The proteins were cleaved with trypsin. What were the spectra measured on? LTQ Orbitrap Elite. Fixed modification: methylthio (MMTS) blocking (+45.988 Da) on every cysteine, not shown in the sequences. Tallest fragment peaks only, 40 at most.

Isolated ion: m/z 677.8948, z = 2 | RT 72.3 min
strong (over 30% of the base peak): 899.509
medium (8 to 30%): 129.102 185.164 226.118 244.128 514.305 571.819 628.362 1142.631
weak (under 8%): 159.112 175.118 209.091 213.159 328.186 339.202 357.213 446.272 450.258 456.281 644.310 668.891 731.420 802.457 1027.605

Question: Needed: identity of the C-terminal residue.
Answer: Arginine (R).

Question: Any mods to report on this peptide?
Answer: No, nothing to report.

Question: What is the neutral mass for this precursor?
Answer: Computed: 1353.775 Da. Method: (m/z − 1.00728) × 2.

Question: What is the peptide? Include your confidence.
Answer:
  VLDKPAWVSIAR: 0.99

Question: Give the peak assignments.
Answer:
y1: 175.118
a2: 185.164
b2: 213.159
DK internal: 244.128
b3: 328.186
LDK internal: 357.213
y4: 446.272
y8^2+: 450.258
b4: 456.281
y9^2+: 514.305
y10^2+: 571.819
y11^2+: 628.362
precursor-H2O^2+: 668.891
y6: 731.420
y7: 802.457
y8: 899.509
y9: 1027.605
y10: 1142.631

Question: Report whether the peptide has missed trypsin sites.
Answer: It has none.

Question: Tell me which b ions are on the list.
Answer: b2, b3 and b4.

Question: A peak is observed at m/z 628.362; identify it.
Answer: m/z 628.362 is assigned as y11^2+, that is, the last 11 residues (LDKPAWVSIAR), charge 2+.

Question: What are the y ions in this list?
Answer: y1, y4, y6, y7, y8, y9, y10 and y11.